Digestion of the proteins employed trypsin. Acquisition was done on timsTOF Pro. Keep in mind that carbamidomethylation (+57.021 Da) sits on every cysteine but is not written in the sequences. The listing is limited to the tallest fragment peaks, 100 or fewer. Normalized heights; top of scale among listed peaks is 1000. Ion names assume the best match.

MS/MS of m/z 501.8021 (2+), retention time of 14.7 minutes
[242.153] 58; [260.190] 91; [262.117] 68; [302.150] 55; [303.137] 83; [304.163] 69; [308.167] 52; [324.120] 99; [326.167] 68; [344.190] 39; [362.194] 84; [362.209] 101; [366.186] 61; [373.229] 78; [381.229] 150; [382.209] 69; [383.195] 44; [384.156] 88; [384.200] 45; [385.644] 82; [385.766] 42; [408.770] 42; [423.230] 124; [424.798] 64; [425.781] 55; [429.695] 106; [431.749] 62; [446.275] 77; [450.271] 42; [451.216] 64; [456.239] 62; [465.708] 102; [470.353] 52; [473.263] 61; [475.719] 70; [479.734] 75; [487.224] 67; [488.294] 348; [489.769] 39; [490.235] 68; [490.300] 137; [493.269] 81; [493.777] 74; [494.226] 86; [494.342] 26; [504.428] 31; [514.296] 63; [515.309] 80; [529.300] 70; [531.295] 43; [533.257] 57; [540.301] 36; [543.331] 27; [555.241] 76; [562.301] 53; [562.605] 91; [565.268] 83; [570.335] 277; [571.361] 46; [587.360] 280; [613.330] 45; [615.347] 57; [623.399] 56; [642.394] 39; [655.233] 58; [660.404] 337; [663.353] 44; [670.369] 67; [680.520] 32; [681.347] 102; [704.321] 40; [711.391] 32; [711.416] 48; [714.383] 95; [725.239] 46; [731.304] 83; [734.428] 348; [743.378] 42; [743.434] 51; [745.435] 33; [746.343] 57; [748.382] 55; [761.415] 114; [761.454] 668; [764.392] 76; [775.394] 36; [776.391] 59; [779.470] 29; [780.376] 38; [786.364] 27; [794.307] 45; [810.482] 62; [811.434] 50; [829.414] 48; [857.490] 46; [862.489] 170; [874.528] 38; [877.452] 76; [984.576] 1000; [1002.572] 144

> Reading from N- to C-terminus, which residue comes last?
Lysine, K.

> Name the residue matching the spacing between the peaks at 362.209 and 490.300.
Delta = 128.091; match: lysine (K) (residue mass 128.095).

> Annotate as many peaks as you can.
* 242.153 = b2
* 326.167 = b3-NH3
* 344.190 = y4-H2O
* 362.209 = y4
* 381.229 = y8^2
* 382.209 = b4-H2O
* 383.195 = b4-NH3
* 473.263 = y5-NH3
* 490.300 = y5
* 623.399 = b6-H2O
* 642.394 = y7-H2O
* 660.404 = y7
* 711.416 = b7-NH3
* 743.434 = y8-H2O
* 761.454 = y8
* 874.528 = y9

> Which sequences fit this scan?
1) QITGLKSGAK (confidence 99%)